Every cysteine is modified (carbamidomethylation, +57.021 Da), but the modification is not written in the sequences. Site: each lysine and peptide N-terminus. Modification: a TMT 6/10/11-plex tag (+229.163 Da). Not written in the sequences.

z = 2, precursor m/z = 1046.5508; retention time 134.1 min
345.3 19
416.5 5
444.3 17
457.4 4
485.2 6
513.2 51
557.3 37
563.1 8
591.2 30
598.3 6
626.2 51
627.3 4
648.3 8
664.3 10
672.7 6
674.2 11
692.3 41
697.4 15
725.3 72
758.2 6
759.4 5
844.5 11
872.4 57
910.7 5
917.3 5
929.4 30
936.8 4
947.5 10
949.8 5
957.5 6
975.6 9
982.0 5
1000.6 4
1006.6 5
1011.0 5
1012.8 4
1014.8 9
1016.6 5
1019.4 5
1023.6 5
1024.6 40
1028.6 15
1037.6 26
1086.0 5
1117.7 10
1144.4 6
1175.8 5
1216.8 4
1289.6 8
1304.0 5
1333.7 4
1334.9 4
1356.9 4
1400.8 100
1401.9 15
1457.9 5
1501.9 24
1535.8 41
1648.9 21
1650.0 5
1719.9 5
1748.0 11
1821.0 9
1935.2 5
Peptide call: DVFTPSVSLNMDAITPR, probability 99%
PTMs: only the fixed ones; Elemental formula: C89[13C]4H151N22[15N]O29S; Monoisotopic mass: 2091.0873 Da; Error: -0.1 ppm; Intensity explained: 43%; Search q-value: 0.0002; Protein's organism: Paratrimastix pyriformis
What each peak is: [(345.3, "b1"), (444.3, "b2"), (557.3, "y5"), (692.3, "b4"), (947.5, "a7"), (957.5, "b7-H2O"), (975.6, "b7"), (1037.6, "precursor-H2O^2"), (1117.7, "y10"), (1175.8, "b9"), (1216.8, "y11"), (1400.8, "y13"), (1401.9, "y13 M+1"), (1501.9, "y14"), (1535.8, "b12"), (1648.9, "y15"), (1650.0, "y15 M+1"), (1719.9, "b14"), (1748.0, "y16"), (1821.0, "b15")]

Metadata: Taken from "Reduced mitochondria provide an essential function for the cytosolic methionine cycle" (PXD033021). Sample from Paratrimastix pyriformis. Sample details: material: cells; tmt channels: differential centrifugation subcellular fractions (LOPIT). enzyme=trypsin. Recorded with CID fragmentation (instrument: Orbitrap Fusion). Fragment tolerance: 0.5 m/z.